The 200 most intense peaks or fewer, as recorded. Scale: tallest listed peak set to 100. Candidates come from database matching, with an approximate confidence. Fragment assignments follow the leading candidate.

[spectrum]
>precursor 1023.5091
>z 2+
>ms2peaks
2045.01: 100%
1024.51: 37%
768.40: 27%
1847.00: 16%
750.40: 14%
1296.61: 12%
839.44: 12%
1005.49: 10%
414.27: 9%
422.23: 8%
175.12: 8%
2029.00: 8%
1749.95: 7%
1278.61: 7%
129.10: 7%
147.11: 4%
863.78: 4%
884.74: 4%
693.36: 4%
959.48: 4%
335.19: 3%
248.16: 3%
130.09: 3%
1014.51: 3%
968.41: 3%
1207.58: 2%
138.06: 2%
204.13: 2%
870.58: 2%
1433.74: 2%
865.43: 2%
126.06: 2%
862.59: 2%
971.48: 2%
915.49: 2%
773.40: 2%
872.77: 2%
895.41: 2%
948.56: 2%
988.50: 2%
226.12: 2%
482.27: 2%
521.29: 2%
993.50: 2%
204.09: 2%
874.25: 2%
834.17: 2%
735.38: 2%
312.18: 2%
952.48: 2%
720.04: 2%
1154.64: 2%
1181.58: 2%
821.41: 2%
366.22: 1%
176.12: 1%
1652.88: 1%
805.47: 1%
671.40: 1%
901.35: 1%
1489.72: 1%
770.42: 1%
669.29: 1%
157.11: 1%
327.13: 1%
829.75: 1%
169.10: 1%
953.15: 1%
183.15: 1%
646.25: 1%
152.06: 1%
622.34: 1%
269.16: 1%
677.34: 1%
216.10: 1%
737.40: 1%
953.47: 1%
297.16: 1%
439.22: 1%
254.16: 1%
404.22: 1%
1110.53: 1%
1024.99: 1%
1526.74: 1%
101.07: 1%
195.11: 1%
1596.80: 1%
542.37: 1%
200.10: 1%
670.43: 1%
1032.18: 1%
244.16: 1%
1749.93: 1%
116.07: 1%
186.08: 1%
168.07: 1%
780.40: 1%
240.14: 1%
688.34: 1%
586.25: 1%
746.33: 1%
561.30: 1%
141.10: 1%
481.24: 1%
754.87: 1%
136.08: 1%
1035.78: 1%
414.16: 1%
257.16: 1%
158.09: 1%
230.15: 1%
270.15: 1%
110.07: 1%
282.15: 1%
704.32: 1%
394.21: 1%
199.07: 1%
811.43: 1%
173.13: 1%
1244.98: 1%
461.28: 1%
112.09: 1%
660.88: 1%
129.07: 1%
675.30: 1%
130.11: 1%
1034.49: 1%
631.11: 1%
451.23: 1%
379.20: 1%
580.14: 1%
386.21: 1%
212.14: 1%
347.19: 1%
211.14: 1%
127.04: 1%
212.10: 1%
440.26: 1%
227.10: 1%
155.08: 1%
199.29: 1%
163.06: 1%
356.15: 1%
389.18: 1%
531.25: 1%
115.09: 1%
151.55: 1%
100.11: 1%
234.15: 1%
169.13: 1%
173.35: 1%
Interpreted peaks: [(768.40, "b8"), (750.40, "y8"), (1296.61, "b14"), (839.44, "b9"), (422.23, "y4"), (1278.61, "y14"), (129.10, "y1-H2O"), (147.11, "y1"), (335.19, "y3"), (248.16, "y2"), (130.09, "y1-NH3"), (1014.51, "precursor-H2O++"), (1207.58, "y13"), (865.43, "y9"), (226.12, "APG internal"), (521.29, "y5"), (993.50, "b11"), (1181.58, "b13"), (622.34, "y6"), (254.16, "b2"), (404.22, "y4-H2O"), (1110.53, "y12"), (230.15, "y2-H2O"), (704.32, "b16-NH3++"), (112.09, "immonium R-NH3"), (130.11, "y1-H2O isotope"), (440.26, "b4")]
ID: RPVSGVGDAPGTSN(deam)GATVSSTK
ID confidence: almost certain, 99%
Not ruled out: none
Formula: C83H140N26O34 | Theoretical neutral mass: 2045.0025 Da | Explained intensity: 27% | Bonds covered: 14 of 21 | From protein: Zinc finger protein 592 (ZNF592, Q92610) | Protein positions: 1097-1118 | Precursor neutral mass: 2045.004 Da

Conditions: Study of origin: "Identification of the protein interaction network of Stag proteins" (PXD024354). The origin of the sample is Homo sapiens. The study maps chromatin-bound STAG1 (SA1) interaction partners in HCT116 cells with and without acute auxin-induced RAD21 (cohesin) degradation. SA1 immunoprecipitations from untreated, auxin-treated, control siRNA and SA1 siRNA cells, plus IgG mock pulldowns, were compared by label-free quantification in three biological replicates. Conditions of this sample: strain: HCT116 RAD21-mAID-mClover OsTIR1; material: chromatin-bound protein immunoprecipitate. The proteins were cleaved with trypsin. Data acquired on Q Exactive. Note that fragments of known charge are reported as if singly charged.